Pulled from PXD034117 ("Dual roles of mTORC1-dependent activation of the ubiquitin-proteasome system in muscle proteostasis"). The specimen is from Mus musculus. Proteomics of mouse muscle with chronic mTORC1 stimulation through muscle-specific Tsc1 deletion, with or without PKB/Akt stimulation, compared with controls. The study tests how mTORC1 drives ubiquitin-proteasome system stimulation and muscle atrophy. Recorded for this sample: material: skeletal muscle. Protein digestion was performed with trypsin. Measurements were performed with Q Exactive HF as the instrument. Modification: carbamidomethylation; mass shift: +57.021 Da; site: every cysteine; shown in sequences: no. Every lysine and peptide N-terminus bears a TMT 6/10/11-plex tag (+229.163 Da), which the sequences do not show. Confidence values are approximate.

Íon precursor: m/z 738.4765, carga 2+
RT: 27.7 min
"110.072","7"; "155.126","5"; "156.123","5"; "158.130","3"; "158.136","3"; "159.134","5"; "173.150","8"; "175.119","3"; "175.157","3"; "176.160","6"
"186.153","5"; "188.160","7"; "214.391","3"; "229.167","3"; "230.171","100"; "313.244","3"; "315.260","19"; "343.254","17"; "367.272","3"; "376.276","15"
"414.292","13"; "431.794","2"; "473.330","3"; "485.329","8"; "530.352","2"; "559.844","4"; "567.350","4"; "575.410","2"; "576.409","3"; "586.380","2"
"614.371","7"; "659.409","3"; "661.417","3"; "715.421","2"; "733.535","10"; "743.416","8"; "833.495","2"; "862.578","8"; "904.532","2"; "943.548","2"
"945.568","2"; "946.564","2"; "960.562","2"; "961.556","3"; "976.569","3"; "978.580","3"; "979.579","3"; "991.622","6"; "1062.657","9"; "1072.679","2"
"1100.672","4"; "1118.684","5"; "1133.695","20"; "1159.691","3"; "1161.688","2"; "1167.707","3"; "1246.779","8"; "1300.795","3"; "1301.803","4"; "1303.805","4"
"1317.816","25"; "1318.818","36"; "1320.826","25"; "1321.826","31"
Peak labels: 376.276 [y1 +K]; 733.535 [y2 +K]; 862.578 [y3 +E]; 991.622 [y4 +E]; 1062.657 [y5 +A]; 1133.695 [y6 +A]; 567.350 [y6²⁺]; 343.254 [b1 +I]; 414.292 [b2 +A]; 485.329 [b3 +A]; 614.371 [b4 +E]; 743.416 [b5 +E]; 1100.672 [b6 +K]; 315.260 [a1]; 586.380 [a4]; 715.421 [a5]; 1072.679 [a6]; 230.171 [cleaved tag]
Candidates, best first:
1. IAAEEKK, 99%
Calculated mass: 1474.9328 Da | Share of listed intensity explained: 49% | Neutral mass: 1474.938 Da | Order not shown by the fragments: none